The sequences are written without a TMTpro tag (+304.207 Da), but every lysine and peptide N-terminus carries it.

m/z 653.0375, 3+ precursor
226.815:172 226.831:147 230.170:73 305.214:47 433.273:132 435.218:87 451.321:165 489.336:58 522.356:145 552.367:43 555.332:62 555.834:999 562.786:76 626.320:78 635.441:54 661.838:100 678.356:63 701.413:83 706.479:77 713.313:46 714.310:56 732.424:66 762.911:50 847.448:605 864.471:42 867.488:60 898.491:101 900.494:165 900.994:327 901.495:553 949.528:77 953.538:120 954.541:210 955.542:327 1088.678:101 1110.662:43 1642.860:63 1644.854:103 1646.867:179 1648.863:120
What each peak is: none
Best candidate: no confident match
Measured neutral mass: 1956.091 Da

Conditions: The sample was digested using trypsin. Acquired on Orbitrap Fusion Lumos.